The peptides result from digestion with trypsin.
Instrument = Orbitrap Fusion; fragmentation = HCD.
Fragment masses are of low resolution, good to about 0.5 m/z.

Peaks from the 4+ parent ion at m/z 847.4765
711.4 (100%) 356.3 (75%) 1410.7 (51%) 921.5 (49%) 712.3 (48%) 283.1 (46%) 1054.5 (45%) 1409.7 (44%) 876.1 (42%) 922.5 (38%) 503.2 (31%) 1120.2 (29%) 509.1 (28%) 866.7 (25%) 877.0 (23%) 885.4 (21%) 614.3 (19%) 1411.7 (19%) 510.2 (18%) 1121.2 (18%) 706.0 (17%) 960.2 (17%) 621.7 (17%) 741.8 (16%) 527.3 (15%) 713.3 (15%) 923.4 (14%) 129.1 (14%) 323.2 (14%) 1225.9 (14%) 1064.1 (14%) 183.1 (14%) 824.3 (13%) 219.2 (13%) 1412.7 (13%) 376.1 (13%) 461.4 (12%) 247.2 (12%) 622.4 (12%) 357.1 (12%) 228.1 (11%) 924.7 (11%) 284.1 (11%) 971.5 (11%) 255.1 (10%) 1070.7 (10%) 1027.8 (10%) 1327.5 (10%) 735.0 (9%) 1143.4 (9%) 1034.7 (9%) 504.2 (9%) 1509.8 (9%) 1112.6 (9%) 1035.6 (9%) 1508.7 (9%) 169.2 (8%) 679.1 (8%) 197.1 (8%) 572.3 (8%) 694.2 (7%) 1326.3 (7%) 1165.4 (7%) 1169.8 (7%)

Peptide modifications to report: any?
None to report.

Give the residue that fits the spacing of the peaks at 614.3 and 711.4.
The gap amounts to 97.1; the matching residue is proline (P) at residue mass 97.1.

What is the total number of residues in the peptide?
A total of 33 residues.

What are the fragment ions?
{"527.3": "y5+", "614.3": "y6+ +S", "711.4": "y7+ +P", "356.3": "y7++", "824.3": "y8+ +L", "921.5": "y9+ +P", "461.4": "y9++", "1034.7": "y10+ +L", "1409.7": "y13+ +PYD", "1165.4": "y22++", "1326.3": "y25++ +PPK", "960.2": "y27+++ +PE", "129.1": "b2+ +AG", "228.1": "b3+ +V", "1410.7": "b15+", "706.0": "b15++", "1509.8": "b16+ +V", "876.1": "b18++ +QL", "255.1": "y2-NH3+", "694.2": "y7-NH3+", "1064.1": "y20-H2O++", "1508.7": "y14+ or b30++", "712.3": "y7+ isotope", "1411.7": "b15+ isotope"}

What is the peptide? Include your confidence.
AGVPGQPEPPKPSAPVQLKVPYDLPLPSGVVPR
Posterior probability: 0.99
Not ruled out: none

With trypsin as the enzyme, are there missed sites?
Cleavage was missed after K19, for a total of 1.

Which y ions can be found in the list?
y5, y6, y7, y8, y9, y10, y13, y22, y25 and y27.

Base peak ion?
Identity of m/z 711.4: y7+ - the last 7 residues (PSGVVPR), charge 1+.